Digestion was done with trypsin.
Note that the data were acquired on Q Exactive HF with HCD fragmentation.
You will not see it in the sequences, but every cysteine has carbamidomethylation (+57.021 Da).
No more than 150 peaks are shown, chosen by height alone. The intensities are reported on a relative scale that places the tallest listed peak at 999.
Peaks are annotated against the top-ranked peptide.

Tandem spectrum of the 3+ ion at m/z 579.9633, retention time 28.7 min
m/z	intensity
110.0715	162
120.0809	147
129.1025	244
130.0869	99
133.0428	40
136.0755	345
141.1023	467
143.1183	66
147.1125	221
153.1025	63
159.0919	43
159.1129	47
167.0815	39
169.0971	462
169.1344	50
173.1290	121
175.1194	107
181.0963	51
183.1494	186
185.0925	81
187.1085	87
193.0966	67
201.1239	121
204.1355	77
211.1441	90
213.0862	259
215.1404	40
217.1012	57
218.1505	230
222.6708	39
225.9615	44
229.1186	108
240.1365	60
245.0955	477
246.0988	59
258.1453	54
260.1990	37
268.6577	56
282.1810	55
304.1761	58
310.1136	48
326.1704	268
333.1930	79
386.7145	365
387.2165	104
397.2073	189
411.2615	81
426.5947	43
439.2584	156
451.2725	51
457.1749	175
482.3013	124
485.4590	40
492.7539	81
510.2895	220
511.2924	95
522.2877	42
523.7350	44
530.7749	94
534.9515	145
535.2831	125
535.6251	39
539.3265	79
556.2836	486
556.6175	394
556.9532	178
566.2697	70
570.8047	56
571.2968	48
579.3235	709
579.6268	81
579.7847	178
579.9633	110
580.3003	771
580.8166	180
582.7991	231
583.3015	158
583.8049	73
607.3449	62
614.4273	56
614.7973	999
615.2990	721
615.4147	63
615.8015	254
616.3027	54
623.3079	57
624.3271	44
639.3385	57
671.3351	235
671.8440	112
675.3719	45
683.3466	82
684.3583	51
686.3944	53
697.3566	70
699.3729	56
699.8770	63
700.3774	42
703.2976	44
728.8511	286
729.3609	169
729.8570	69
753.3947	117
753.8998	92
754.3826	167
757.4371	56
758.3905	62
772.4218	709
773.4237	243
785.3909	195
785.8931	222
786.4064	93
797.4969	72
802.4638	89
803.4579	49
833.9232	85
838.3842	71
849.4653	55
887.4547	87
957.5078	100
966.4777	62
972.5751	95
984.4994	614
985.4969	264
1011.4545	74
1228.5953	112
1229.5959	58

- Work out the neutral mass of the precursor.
  1736.868 Da, i.e. (m/z − 1.00728) × 3.

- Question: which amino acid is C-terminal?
  Lysine (K).

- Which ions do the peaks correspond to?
  147.11: y1 +K | 218.15: y2 +A | 675.37: y6 | 772.42: y7 +P | 386.71: y7++ | 887.45: y8 +D | 984.50: y9 +P | 492.75: y9++ | 566.27: y10++ +M(ox) | 1228.60: y11 +P | 614.80: y11++ | 671.34: y12++ +I | 728.85: y13++ +D | 785.39: y14++ +L | 833.92: y15++ +P | 556.28: y15+++ | 169.10: b2 +AP | 282.18: b3 +L | 397.21: b4 +D | 510.29: b5 +I | 607.34: b6 +P | 754.38: b7 +M(ox) | 129.10: y1-H2O | 130.09: y1-NH3 | 201.12: y2-NH3 | 582.80: y11-CH4SO++ | 639.34: y12-CH4SO++ | 753.39: y14-CH4SO++ | 623.31: b12-NH3++ | 141.10: a2 | 579.96: parent+++ | 183.15: int(PL-CO) | 185.09: int(PD-CO) | 211.14: int(PL) | 213.09: int(PD) | 217.10: int(PM(ox)-CO) | 229.12: int(LD) | 240.14: int(KE-H2O) | 245.10: int(PM(ox)) | 258.15: int(KE) | 326.17: int(PLD) | 439.26: int(PLDI) | 457.17: int(PM(ox)PD) | 683.35: int(PLDIPM(ox)) | 246.10: int(PM(ox)) isotope | 387.22: y7++ isotope | 511.29: b5 isotope | 556.62: y15+++ isotope | 556.95: y15+++ 2nd isotope | 583.30: y11-CH4SO++ isotope | 583.80: y11-CH4SO++ 2nd isotope | 615.30: y11++ isotope | 615.80: y11++ 2nd isotope | 616.30: y11++ 3rd isotope | 753.90: y14-CH4SO++ isotope | 773.42: y7 isotope | 785.89: y14++ isotope | 985.50: y9 isotope | 1229.60: y11 isotope

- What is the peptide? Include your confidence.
  APLDIPM(ox)PDPAKEEAK - 99%